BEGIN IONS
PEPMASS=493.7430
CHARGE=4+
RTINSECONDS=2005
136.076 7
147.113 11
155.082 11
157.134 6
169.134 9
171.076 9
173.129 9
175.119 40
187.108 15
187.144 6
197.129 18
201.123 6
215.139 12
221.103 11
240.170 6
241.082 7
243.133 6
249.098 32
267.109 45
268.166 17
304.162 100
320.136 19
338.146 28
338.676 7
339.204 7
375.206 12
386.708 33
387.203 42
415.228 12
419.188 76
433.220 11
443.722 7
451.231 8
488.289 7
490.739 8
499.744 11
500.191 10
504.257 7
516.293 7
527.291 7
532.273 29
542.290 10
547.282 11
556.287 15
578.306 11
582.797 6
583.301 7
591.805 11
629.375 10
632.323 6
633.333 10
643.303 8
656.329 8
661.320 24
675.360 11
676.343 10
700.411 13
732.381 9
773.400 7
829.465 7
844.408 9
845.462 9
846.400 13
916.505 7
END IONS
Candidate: EHALAQGHPGLAEEIDER
Chance of being right: 99%
Monoisotopic mass: 1970.9446 Da; Mass error: -0.9 ppm; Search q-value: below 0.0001; Protein: Tetratricopeptide repeat protein (MXAN_1241, Q1DCX3); Species: Myxococcus xanthus; Precursor neutral mass: 1970.943 Da; Order not fixed by the main ion series: E1-H2, A5-H8, P9-G10
Matched peaks:
y_1+	175.119
y_2+	304.162
y_3+	419.188
y_4+	532.273
y_5+	661.320
b_2+	267.109
b_3+	338.146
b_4+	451.231
b_8+	844.408
b_10++	499.744
b_11++	556.287
b_12++	591.805
b_13++	656.329
y_5-H2O+	643.303
b_2-H2O+	249.098
b_3-H2O+	320.136
b_4-H2O+	433.220
b_5-H2O+	504.257
b_10-H2O++	490.739
b_11-H2O++	547.282
b_12-H2O++	582.797
int(PG)	155.082
int(EI-CO)	215.139
int(EI)	243.133
int(PGL)	268.166
int(PGLA)	339.204
b_12-H2O++ isotope	583.301

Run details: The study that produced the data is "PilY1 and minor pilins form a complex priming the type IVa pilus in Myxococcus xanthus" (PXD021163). Sample: Myxococcus xanthus DK 1622. Sample conditions: strain: DK1622 derivative. Digestion of the proteins employed trypsin. The instrument used was Q Exactive.